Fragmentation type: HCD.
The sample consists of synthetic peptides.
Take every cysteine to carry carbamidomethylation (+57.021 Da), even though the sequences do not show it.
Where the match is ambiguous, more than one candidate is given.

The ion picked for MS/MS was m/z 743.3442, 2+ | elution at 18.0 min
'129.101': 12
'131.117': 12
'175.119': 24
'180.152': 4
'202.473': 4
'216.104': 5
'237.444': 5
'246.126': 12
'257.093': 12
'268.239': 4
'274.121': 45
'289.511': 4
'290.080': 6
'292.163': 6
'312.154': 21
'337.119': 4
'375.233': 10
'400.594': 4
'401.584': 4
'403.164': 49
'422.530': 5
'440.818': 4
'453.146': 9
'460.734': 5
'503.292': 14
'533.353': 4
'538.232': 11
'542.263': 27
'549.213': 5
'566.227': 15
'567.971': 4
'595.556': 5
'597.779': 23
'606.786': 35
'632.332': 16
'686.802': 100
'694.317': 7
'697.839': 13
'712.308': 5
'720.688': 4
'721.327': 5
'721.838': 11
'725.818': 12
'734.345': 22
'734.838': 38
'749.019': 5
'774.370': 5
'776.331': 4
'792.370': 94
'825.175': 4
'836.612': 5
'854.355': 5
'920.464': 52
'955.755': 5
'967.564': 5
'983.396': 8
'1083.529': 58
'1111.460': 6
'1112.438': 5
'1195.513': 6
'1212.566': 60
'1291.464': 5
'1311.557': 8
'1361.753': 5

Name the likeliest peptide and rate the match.
LCEYKCEQTVR
How sure: near certain
Not ruled out: none

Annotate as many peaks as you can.
686.802  y10²⁺
792.370  y6
1212.566  y9
1083.529  y8
920.464  y7
403.164  b3
274.121  b2
734.838  parent-NH3²⁺
606.786  y9²⁺
542.263  y8²⁺
175.119  y1
597.779  y9-H2O²⁺
734.345  parent-H2O²⁺
632.332  y5
566.227  b4
503.292  y4
246.126  a2
538.232  a4
375.233  y3
453.146  int CEY
1311.557  b10
983.396  b7
694.317  b5
290.080  int CE
292.163  int YK
1111.460  b8
460.734  y7²⁺
854.355  b6

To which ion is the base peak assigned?
Identity of m/z 686.802: y10²⁺ - the last 10 residues (CEYKCEQTVR), charge 2+.

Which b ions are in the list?
b2, b3, b4, b5, b6, b7, b8 and b10.

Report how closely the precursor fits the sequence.
Theory gives m/z 743.3449; the error is then -0.9 ppm.

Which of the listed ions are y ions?
y1, y3, y4, y5, y6, y7, y8, y9 and y10.